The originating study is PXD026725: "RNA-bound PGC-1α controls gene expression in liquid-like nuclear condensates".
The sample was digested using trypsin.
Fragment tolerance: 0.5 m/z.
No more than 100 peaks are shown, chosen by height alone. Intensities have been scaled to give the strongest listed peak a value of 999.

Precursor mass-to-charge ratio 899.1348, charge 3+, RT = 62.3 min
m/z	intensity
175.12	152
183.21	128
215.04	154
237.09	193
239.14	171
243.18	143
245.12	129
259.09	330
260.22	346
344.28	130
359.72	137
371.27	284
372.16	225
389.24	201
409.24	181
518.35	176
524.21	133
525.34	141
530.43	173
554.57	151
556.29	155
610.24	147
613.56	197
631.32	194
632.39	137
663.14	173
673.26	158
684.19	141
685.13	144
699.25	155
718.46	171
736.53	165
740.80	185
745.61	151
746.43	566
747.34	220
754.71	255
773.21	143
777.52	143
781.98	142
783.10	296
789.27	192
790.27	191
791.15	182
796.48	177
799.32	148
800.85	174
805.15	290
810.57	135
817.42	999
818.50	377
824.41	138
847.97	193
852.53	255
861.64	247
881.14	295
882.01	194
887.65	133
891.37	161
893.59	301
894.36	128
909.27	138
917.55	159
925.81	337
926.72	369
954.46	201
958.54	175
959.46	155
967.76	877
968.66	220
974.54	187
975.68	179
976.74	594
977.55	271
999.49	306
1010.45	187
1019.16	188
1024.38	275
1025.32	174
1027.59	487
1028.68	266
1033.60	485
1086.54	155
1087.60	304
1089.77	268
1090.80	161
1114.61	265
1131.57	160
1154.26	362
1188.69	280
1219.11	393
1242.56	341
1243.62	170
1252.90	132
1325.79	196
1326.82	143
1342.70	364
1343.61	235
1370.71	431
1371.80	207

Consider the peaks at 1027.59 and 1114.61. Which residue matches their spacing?
The residue mass of serine (S) is 87.03, which matches the gap of 87.02.

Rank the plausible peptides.
1. RSQSASEAPLSQQHTLETLLEEIK [99%]

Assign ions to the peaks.
y2-NH3+ at 243.18 | y2+ at 260.22 | a3+ at 344.28 | y3-H2O+ at 371.27 | y3+ at 389.24 | b8++ at 409.24 | y4+ at 518.35 | y5+ at 631.32 | b7+ or y20+++ at 746.43 | b15++ at 805.15 | b8+ at 817.42 | b8+ isotope at 818.50 | b16++ at 861.64 | b17++ at 925.81 | y8+ at 974.54 | b18++ at 976.74 | b10+ at 1027.59 | b10+ isotope at 1028.68 | a11+ at 1086.54 | y9+ at 1087.60 | b20++ at 1089.77 | b11+ at 1114.61 | b21++ at 1154.26 | y10+ at 1188.69 | b12+ at 1242.56 | b12+ isotope at 1243.62 | y11+ at 1325.79 | y11+ isotope at 1326.82 | b13+ at 1370.71 | b13+ isotope at 1371.80

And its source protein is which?
Isoform D of Coronin-6 (Coro6, Q920M5-4), residues 421 to 444.

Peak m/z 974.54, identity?
Identity of m/z 974.54: y8+ - the last 8 residues (ETLLEEIK), charge 1+.

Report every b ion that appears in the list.
b8, b10, b11, b12, b13, b15, b16, b17, b18, b20 and b21.